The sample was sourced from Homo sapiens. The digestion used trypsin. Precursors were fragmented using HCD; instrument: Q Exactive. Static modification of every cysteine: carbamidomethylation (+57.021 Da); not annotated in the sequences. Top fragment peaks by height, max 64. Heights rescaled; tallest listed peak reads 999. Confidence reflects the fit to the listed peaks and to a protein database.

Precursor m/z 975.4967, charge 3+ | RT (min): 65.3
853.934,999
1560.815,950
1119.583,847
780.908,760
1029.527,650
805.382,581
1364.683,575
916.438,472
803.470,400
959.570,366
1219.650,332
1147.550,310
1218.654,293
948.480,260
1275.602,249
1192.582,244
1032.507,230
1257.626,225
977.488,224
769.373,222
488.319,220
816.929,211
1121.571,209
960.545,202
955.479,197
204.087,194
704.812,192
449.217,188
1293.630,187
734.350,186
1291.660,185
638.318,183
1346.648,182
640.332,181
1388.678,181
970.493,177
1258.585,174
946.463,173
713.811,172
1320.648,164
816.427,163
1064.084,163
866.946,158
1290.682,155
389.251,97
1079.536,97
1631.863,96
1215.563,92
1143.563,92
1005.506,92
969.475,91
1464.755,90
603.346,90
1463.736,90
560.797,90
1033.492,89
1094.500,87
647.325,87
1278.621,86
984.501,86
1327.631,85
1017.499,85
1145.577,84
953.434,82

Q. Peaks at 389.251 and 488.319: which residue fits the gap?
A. Difference 99.068, in line with valine (V) (residue mass 99.068).

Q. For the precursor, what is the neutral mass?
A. It is 2923.468 Da, since (m/z − 1.00728) × 3 gives that value.

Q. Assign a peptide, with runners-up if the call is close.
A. {"GPEKDIEFIYTAPSSAVCGVSLDVGGKK": "99%"}

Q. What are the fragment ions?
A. 389.251: y4, 488.319: y5, 603.346: y6, 638.318: b11-H2O++, 640.332: b6, 647.325: b11++, 769.373: b7, 780.908: y16++, 803.470: y8, 816.427: y17++, 816.929: y17++ isotope, 853.934: b16++, 866.946: y18++, 916.438: b8, 948.480: y19++, 959.570: y10, 1029.527: b9, 1119.583: y11, 1192.582: b10, 1218.654: y12, 1219.650: y12 isotope, 1293.630: b11, 1346.648: b12-H2O, 1364.683: b12, 1463.736: y15, 1560.815: y16, 1631.863: y17

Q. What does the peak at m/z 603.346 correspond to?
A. The ion observed at m/z 603.346 is y6. It represents the last 6 residues (DVGGKK), charge 1+.